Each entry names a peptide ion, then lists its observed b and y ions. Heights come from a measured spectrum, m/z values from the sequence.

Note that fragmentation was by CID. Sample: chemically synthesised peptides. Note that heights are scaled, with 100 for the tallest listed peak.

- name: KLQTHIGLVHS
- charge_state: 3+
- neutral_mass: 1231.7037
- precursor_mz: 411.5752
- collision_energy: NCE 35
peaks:
	122.058, 0.2 [y2^2]
	171.592, 1.9 [y3^2]
	185.626, 0.6 [b3^2]
	228.134, 0.2 [y4^2]
	236.150, 0.1 [b4^2]
	242.186, 4.3 [b2]
	243.109, 13.9 [y2]
	256.645, 0.1 [y5^2]
	304.679, 40.5 [b5^2]
	342.177, 5.5 [y3]
	370.245, 0.6 [b3]
	381.716, 12.6 [y7^2]
	389.732, 5.9 [b7^2]
	432.240, 13.6 [y8^2]
	455.261, 9.0 [y4]
	471.293, 3.1 [b4]
	495.808, 60.3 [b9^2]
	512.283, 100.0 [y5]
	552.812, 78.4 [y10^2]
	564.338, 28.4 [b10^2]
	608.352, 69.9 [b5]
	625.367, 27.1 [y6]
	721.436, 0.6 [b6]
	762.426, 2.6 [y7]
	778.457, 0.6 [b7]
	863.473, 6.6 [y8]
	891.541, 1.3 [b8]
	990.609, 1.2 [b9]
	991.532, 0.6 [y9]

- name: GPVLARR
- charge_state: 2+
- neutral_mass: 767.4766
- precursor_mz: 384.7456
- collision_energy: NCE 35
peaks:
	155.081, 18.5 [b2]
	175.119, 52.7 [y1]
	254.150, 25.9 [b3]
	258.174, 6.8 [y4^2]
	307.708, 5.1 [y5^2]
	331.220, 6.3 [y2]
	356.235, 43.2 [y6^2]
	367.234, 100.0 [b4]
	402.257, 14.1 [y3]
	438.271, 3.5 [b5]
	515.341, 55.8 [y4]
	594.372, 28.4 [b6]
	614.410, 7.0 [y5]

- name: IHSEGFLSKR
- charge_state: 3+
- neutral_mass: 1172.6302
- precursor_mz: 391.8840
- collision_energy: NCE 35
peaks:
	126.079, 0.3 [b2^2]
	152.111, 0.1 [y2^2]
	169.595, 0.2 [b3^2]
	175.119, 7.9 [y1]
	195.627, 2.3 [y3^2]
	234.116, 11.4 [b4^2]
	251.150, 30.8 [b2]
	252.169, 9.8 [y4^2]
	262.627, 0.2 [b5^2]
	303.214, 2.8 [y2]
	336.161, 1.2 [b6^2]
	338.182, 1.2 [b3]
	354.214, 100.0 [y6^2]
	390.246, 1.0 [y3]
	392.703, 0.1 [b7^2]
	418.735, 4.3 [y7^2]
	436.219, 0.5 [b8^2]
	462.251, 86.3 [y8^2]
	467.225, 2.0 [b4]
	500.267, 0.3 [b9^2]
	503.330, 8.3 [y4]
	524.246, 2.8 [b5]
	530.780, 16.7 [y9^2]
	650.398, 1.0 [y5]
	671.315, 7.4 [b6]
	707.420, 3.4 [y6]
	784.399, 0.6 [b7]
	836.462, 0.3 [y7]
	871.431, 0.1 [b8]
	923.495, 0.2 [y8]

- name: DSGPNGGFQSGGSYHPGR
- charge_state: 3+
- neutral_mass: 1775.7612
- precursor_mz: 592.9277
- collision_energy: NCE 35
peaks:
	175.119, 5.0 [y1]
	203.066, 2.9 [b2]
	232.140, 0.7 [y2]
	260.088, 2.7 [b3]
	315.161, 1.0 [y5^2]
	329.193, 26.8 [y3]
	358.677, 2.8 [y6^2]
	387.188, 19.8 [y7^2]
	415.699, 13.7 [y8^2]
	459.215, 30.0 [y9^2]
	466.252, 11.0 [y4]
	471.183, 8.7 [b5]
	523.244, 20.7 [y10^2]
	528.205, 16.0 [b6]
	585.226, 4.8 [b7]
	596.778, 2.8 [y11^2]
	625.289, 53.4 [y12^2]
	629.315, 5.4 [y5]
	653.800, 100.0 [y13^2]
	710.821, 30.5 [y14^2]
	716.347, 9.5 [y6]
	724.795, 12.6 [b15^2]
	732.295, 2.1 [b8]
	773.321, 89.5 [b16^2]
	773.369, 89.5 [y7]
	787.858, 23.3 [y16^2]
	830.390, 20.8 [y8]
	831.374, 19.6 [y17^2]
	860.353, 3.5 [b9]
	917.422, 5.6 [y9]
	947.385, 1.0 [b10]
	1004.407, 0.6 [b11]
	1045.481, 0.4 [y10]
	1061.428, 0.5 [b12]
	1148.460, 0.9 [b13]
	1311.524, 0.4 [b14]

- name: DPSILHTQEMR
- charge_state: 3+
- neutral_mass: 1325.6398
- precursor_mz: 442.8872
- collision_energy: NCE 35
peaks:
	175.119, 2.9 [y1]
	213.087, 16.7 [b2]
	218.105, 0.5 [y3^2]
	282.134, 3.6 [y4^2]
	300.119, 5.7 [b3]
	306.159, 5.1 [y2]
	332.658, 3.2 [y5^2]
	382.701, 1.3 [b7^2]
	401.187, 18.9 [y6^2]
	413.203, 3.7 [b4]
	435.202, 4.7 [y3]
	457.729, 26.5 [y7^2]
	511.251, 2.8 [b9^2]
	526.287, 3.5 [b5]
	557.787, 100.0 [y9^2]
	563.261, 5.9 [y4]
	606.314, 4.8 [y10^2]
	663.346, 1.4 [b6]
	664.308, 3.4 [y5]
	801.367, 0.6 [y6]
	892.452, 0.1 [b8]
	914.451, 0.3 [y7]

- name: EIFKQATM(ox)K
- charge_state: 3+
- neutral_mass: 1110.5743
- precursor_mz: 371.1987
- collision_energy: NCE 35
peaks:
	147.113, 0.4 [y1]
	198.102, 0.6 [y3^2]
	233.620, 0.6 [y4^2]
	243.134, 0.3 [b2]
	294.148, 0.5 [y2]
	297.649, 1.7 [y5^2]
	359.200, 100.0 [b6^2]
	361.697, 16.4 [y6^2]
	390.202, 0.1 [b3]
	395.196, 10.9 [y3]
	409.724, 0.1 [b7^2]
	435.231, 5.7 [y7^2]
	466.233, 3.2 [y4]
	483.242, 0.3 [b8^2]
	491.773, 0.5 [y8^2]
	518.297, 0.4 [b4]
	594.292, 0.2 [y5]
	646.356, 0.1 [b5]
	717.393, 0.1 [b6]

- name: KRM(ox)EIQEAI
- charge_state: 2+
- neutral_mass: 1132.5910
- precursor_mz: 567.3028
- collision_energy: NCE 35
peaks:
	203.139, 3.0 [y2]
	281.144, 0.2 [b4^2]
	285.203, 2.5 [b2]
	332.182, 3.0 [y3]
	337.686, 1.8 [b5^2]
	401.716, 8.6 [b6^2]
	432.239, 1.3 [b3]
	460.240, 9.0 [y4]
	466.237, 44.4 [b7^2]
	501.755, 100.0 [b8^2]
	561.281, 4.2 [b4]
	573.324, 0.3 [y5]
	674.365, 17.6 [b5]
	702.367, 0.4 [y6]
	802.424, 20.6 [b6]
	849.402, 0.7 [y7]
	931.467, 3.7 [b7]
	1002.504, 1.5 [b8]
	1005.503, 4.0 [y8]

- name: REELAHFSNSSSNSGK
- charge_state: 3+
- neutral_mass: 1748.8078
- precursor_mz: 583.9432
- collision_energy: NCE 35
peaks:
	203.108, 0.1 [y4^2]
	204.134, 1.6 [y2]
	208.100, 0.2 [b3^2]
	246.624, 0.1 [y5^2]
	264.642, 0.2 [b4^2]
	286.151, 1.8 [b2]
	290.140, 0.2 [y6^2]
	291.166, 3.5 [y3]
	300.161, 0.2 [b5^2]
	333.656, 0.1 [y7^2]
	368.690, 100.0 [b6^2]
	390.678, 0.6 [y8^2]
	405.209, 3.1 [y4]
	415.194, 8.5 [b3]
	434.194, 0.8 [y9^2]
	442.225, 42.2 [b7^2]
	485.741, 41.4 [b8^2]
	492.241, 5.9 [y5]
	507.728, 8.9 [y10^2]
	528.278, 10.9 [b4]
	542.762, 9.1 [b9^2]
	576.257, 13.2 [y11^2]
	579.273, 8.9 [y6]
	599.315, 71.6 [b5]
	611.776, 4.8 [y12^2]
	629.794, 4.3 [b11^2]
	666.305, 18.3 [y7]
	668.318, 5.5 [y13^2]
	673.310, 2.4 [b12^2]
	730.332, 9.7 [b13^2]
	732.839, 1.2 [y14^2]
	736.374, 46.2 [b6]
	773.848, 7.0 [b14^2]
	780.348, 31.8 [y8]
	797.361, 2.1 [y15^2]
	802.358, 16.3 [b15^2]
	867.380, 68.9 [y9]
	883.442, 2.7 [b7]
	970.474, 0.7 [b8]
	1014.449, 33.5 [y10]
	1084.517, 0.2 [b9]
	1151.508, 1.0 [y11]
	1171.549, 0.4 [b10]
	1222.545, 0.1 [y12]
	1258.581, 0.2 [b11]
	1345.613, 0.1 [b12]

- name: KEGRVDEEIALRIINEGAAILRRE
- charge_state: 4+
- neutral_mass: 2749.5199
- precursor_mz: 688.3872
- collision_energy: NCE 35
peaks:
	229.126, 0.6 [b6^3]
	229.482, 0.6 [y5^3]
	236.137, 0.5 [b4^2]
	253.161, 1.4 [y6^3]
	258.145, 1.1 [b2]
	272.140, 0.2 [b7^3]
	276.840, 0.7 [y7^3]
	287.177, 0.9 [y4^2]
	295.847, 0.7 [y8^3]
	304.162, 2.8 [y2]
	315.154, 1.5 [b8^3]
	315.166, 1.5 [b3]
	338.861, 0.7 [y9^3]
	343.185, 1.2 [b6^2]
	343.719, 1.2 [y5^2]
	352.849, 0.7 [b9^3]
	376.528, 0.9 [b10^3]
	379.238, 7.9 [y6^2]
	407.706, 1.4 [b7^2]
	414.223, 1.3 [b11^3]
	414.570, 1.3 [y11^3]
	443.267, 38.7 [y8^2]
	452.265, 0.9 [y12^3]
	460.263, 0.7 [y3]
	466.256, 1.7 [b12^3]
	471.267, 6.7 [b4]
	472.228, 5.3 [b8^2]
	504.299, 1.3 [y13^3]
	507.788, 3.2 [y9^2]
	541.993, 5.1 [y14^3]
	564.288, 10.0 [b10^2]
	564.810, 10.0 [y10^2]
	565.672, 5.8 [y15^3]
	570.336, 4.1 [b5]
	573.347, 5.9 [y4]
	579.660, 1.7 [b15^3]
	603.367, 100.0 [y16^3]
	620.830, 5.3 [b11^2]
	621.352, 8.3 [y11^2]
	622.674, 8.7 [b16^3]
	641.681, 7.8 [b17^3]
	646.381, 42.1 [y17^3]
	665.360, 4.2 [b18^3]
	677.894, 19.0 [y12^2]
	698.881, 3.1 [b12^2]
	726.734, 3.3 [b20^3]
	755.423, 2.8 [b13^2]
	757.468, 5.2 [y6]
	760.760, 11.4 [y20^3]
	764.429, 2.4 [b21^3]
	811.965, 9.8 [b14^2]
	812.486, 6.8 [y14^2]
	812.794, 6.8 [y21^3]
	814.405, 12.3 [b7]
	816.462, 9.9 [b22^3]
	828.505, 2.4 [y7]
	831.801, 8.4 [y22^3]
	848.005, 2.2 [y15^2]
	868.986, 48.7 [b15^2]
	874.816, 6.4 [y23^3]
	885.526, 3.4 [y8]
	904.547, 2.6 [y16^2]
	933.508, 30.1 [b16^2]
	943.448, 23.3 [b8]
	962.018, 13.4 [b17^2]
	969.068, 3.5 [y17^2]
	997.537, 7.3 [b18^2]
	1014.569, 8.7 [y9]
	1033.055, 6.8 [b19^2]
	1033.589, 6.8 [y18^2]
	1056.532, 0.8 [b9]
	1089.598, 0.8 [b20^2]
	1127.569, 2.1 [b10]
	1128.612, 46.0 [y10]
	1140.637, 1.0 [y20^2]
	1146.140, 0.6 [b21^2]
	1218.688, 0.1 [y21^2]
	1240.653, 0.3 [b11]
	1241.696, 0.3 [y11]
	1247.198, 0.9 [y22^2]
	1311.720, 0.1 [y23^2]
	1354.780, 0.1 [y12]
	1396.754, 0.2 [b12]
	1623.965, 0.3 [y14]

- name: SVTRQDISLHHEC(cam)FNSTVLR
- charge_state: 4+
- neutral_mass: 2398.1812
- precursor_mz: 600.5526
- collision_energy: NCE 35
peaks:
	175.119, 2.3 [y1]
	187.108, 4.0 [b2]
	194.139, 0.5 [y3^2]
	286.661, 1.5 [b5^2]
	288.155, 18.3 [b3]
	288.179, 18.3 [y5^2]
	288.203, 18.3 [y2]
	344.175, 5.4 [b6^2]
	345.201, 2.6 [y6^2]
	387.271, 65.1 [y3]
	400.717, 14.7 [b7^2]
	418.735, 4.4 [y7^2]
	425.558, 5.4 [b11^3]
	444.233, 9.5 [b8^2]
	444.257, 9.5 [b4]
	467.223, 5.8 [y11^3]
	468.572, 4.9 [b12^3]
	488.319, 53.5 [y4]
	500.775, 15.7 [b9^2]
	504.917, 5.8 [y12^3]
	521.916, 47.9 [b13^3]
	563.271, 21.5 [y9^2]
	569.304, 15.0 [b10^2]
	571.623, 100.0 [y14^3]
	572.315, 34.6 [b5]
	575.351, 62.8 [y5]
	608.953, 43.6 [b15^3]
	609.965, 24.7 [y15^3]
	631.801, 35.8 [y10^2]
	637.834, 28.4 [b11^2]
	637.964, 28.4 [b16^3]
	652.651, 2.9 [y16^3]
	671.646, 15.6 [b17^3]
	687.342, 69.7 [b6]
	689.394, 39.2 [y6]
	700.330, 24.5 [y11^2]
	702.355, 8.8 [b12^2]
	704.685, 6.7 [y17^3]
	738.367, 56.9 [y18^3]
	742.364, 4.8 [b19^3]
	756.872, 17.3 [y12^2]
	771.390, 7.4 [y19^3]
	782.370, 63.0 [b13^2]
	800.388, 73.4 [y13^2]
	800.426, 73.4 [b7]
	836.462, 10.7 [y7]
	855.904, 31.2 [b14^2]
	856.930, 16.5 [y14^2]
	887.458, 5.5 [b8]
	912.926, 25.9 [b15^2]
	914.444, 13.7 [y15^2]
	956.442, 4.8 [b16^2]
	978.473, 1.0 [y16^2]
	996.493, 0.7 [y8]
	1000.542, 4.8 [b9]
	1006.966, 2.6 [b17^2]
	1125.536, 0.3 [y9]
	1137.601, 2.4 [b10]
	1262.595, 0.9 [y10]

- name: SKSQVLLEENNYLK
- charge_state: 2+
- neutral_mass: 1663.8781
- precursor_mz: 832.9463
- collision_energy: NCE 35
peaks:
	260.197, 2.2 [y2]
	303.166, 1.8 [b3]
	423.260, 4.4 [y3]
	431.225, 2.9 [b4]
	443.256, 2.1 [b8^2]
	455.219, 1.0 [y7^2]
	511.761, 0.6 [y8^2]
	530.293, 13.4 [b5]
	537.303, 5.5 [y4]
	564.798, 0.5 [b10^2]
	568.303, 0.4 [y9^2]
	621.820, 0.8 [b11^2]
	643.377, 22.5 [b6]
	651.346, 19.3 [y5]
	681.867, 1.3 [y11^2]
	703.352, 5.2 [b12^2]
	725.383, 1.1 [y12^2]
	756.461, 33.6 [b7]
	759.894, 2.0 [b13^2]
	780.389, 41.1 [y6]
	789.430, 6.1 [y13^2]
	885.504, 16.6 [b8]
	909.431, 74.2 [y7]
	1014.547, 9.8 [b9]
	1022.515, 84.1 [y8]
	1128.589, 4.3 [b10]
	1135.599, 100.0 [y9]
	1234.668, 27.6 [y10]
	1242.632, 5.2 [b11]
	1362.726, 11.0 [y11]
	1405.696, 9.2 [b12]
	1449.758, 42.8 [y12]
	1518.780, 12.2 [b13]

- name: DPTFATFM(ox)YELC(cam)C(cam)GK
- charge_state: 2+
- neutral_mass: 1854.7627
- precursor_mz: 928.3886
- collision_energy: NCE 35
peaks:
	314.135, 7.6 [b3]
	364.165, 17.9 [y3]
	461.203, 9.8 [b4]
	465.196, 1.2 [y7^2]
	524.196, 57.4 [y4]
	532.240, 62.4 [b5]
	612.248, 3.2 [y9^2]
	633.288, 44.5 [b6]
	637.280, 60.8 [y5]
	662.772, 3.6 [y10^2]
	698.291, 2.5 [y11^2]
	766.322, 39.3 [y6]
	771.825, 18.5 [y12^2]
	780.356, 33.0 [b7]
	822.349, 46.2 [y13^2]
	870.875, 39.3 [y14^2]
	927.392, 0.4 [b8]
	1076.421, 72.9 [y8]
	1090.455, 19.3 [b9]
	1219.498, 34.2 [b10]
	1223.489, 55.8 [y9]
	1324.537, 100.0 [y10]
	1332.582, 56.7 [b11]
	1395.574, 94.1 [y11]
	1492.612, 22.2 [b12]
	1542.643, 16.1 [y12]
	1643.690, 2.8 [y13]
	1652.643, 10.3 [b13]
	1709.664, 5.7 [b14]

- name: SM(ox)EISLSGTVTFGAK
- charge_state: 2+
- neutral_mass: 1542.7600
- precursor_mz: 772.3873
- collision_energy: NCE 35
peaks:
	218.150, 0.3 [y2]
	235.075, 6.4 [b2]
	275.171, 5.9 [y3]
	362.205, 0.8 [y7^2]
	364.117, 19.2 [b3]
	422.240, 11.2 [y4]
	434.232, 1.0 [y9^2]
	477.201, 29.6 [b4]
	523.287, 23.2 [y5]
	534.290, 1.6 [y11^2]
	564.233, 13.2 [b5]
	622.356, 11.8 [y6]
	655.354, 3.3 [y13^2]
	677.317, 24.0 [b6]
	723.404, 12.7 [y7]
	764.349, 9.7 [b7]
	780.425, 62.3 [y8]
	821.371, 5.7 [b8]
	867.457, 94.3 [y9]
	922.419, 4.6 [b9]
	980.541, 31.2 [y10]
	1021.487, 7.3 [b10]
	1067.573, 100.0 [y11]
	1122.535, 4.3 [b11]
	1180.657, 18.9 [y12]
	1269.603, 4.0 [b12]
	1309.700, 16.5 [y13]
	1326.625, 1.6 [b13]
	1397.662, 3.9 [b14]